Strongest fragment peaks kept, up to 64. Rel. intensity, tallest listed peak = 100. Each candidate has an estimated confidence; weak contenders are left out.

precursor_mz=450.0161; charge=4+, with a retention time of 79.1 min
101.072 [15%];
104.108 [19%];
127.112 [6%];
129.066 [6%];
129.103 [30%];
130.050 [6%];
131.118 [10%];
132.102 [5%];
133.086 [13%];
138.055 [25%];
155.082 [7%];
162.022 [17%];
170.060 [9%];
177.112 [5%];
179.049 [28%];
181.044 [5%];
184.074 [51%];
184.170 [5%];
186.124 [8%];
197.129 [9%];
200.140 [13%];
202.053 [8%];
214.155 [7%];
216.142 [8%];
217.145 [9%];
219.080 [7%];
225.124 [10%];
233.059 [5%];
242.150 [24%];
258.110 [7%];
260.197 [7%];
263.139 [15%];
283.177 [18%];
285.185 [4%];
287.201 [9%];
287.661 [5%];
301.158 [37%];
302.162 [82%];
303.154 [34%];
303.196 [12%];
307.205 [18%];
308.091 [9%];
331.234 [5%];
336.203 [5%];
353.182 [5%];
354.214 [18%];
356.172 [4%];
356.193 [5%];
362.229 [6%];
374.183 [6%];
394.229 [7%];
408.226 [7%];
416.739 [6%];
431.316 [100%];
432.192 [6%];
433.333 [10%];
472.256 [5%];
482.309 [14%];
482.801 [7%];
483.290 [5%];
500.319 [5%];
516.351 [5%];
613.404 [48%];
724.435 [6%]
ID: AM[Oxidation]KLQNLQLQPGKAKL, probability 90%
Modifications: oxidation on M2
Monoisotopic mass: 1796.0342 Da
Bond coverage: 8 of 15
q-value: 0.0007
From protein: Sterol carrier protein 2 (Scp2, P32020)
Location: 532-547
Peak identities:
ion	m/z
y1	132.102
y2	260.197
y3	331.234
y5	516.351
y6	613.404
y6^2	307.205
b2	219.080
b7^2	408.226
b8^2	472.256
y7-NH3	724.435
y9-NH3^2	483.290
b2-CH4SO	155.082
b3-CH4SO	283.177
Imm-Q	101.072

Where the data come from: The specimen is from Mus musculus. The spectra come from peptides that were not subjected to protease digestion. Which fragmentation method? HCD.